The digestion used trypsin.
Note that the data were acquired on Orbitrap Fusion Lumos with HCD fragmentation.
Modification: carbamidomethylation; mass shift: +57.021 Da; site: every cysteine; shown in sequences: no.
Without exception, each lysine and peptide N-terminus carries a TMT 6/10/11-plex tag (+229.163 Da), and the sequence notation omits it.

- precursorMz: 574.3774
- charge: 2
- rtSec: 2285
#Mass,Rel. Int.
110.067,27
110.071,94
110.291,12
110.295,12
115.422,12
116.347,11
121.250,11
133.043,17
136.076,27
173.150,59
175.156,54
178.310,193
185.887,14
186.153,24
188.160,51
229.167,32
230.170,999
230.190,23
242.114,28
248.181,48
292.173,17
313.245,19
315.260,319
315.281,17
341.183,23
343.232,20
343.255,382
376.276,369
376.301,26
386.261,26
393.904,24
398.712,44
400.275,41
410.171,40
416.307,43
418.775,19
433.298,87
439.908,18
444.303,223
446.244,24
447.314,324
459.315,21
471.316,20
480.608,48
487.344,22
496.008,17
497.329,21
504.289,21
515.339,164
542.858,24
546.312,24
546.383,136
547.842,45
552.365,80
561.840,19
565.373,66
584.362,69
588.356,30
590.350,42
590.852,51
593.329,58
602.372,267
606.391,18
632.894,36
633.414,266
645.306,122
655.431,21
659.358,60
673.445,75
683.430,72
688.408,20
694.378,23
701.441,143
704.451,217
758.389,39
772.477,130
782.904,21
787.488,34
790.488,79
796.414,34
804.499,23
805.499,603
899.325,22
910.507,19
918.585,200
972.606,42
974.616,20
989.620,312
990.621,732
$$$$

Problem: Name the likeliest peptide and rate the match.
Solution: ITASVAK, probability 0.99

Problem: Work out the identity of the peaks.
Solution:
m/z 376.276: y1+
m/z 447.314: y2+
m/z 546.383: y3+
m/z 633.414: y4+
m/z 704.451: y5+
m/z 805.499: y6+
m/z 343.255: b1+
m/z 444.303: b2+
m/z 515.339: b3+
m/z 602.372: b4+
m/z 701.441: b5+
m/z 772.477: b6+
m/z 787.488: y6-H2O+
m/z 497.329: b3-H2O+
m/z 584.362: b4-H2O+
m/z 683.430: b5-H2O+
m/z 315.260: a1+
m/z 416.307: a2+
m/z 487.344: a3+
m/z 673.445: a5+
m/z 565.373: prec-H2O++
m/z 230.170: cleaved tag

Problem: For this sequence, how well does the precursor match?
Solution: The expected m/z is 574.3762, making the error +2.1 ppm.

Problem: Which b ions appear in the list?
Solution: b1, b2, b3, b4, b5 and b6.

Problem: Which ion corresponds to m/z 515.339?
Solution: The peak at m/z 515.339 is assigned to b3+, which represents the first 3 residues (ITA), charge 1+.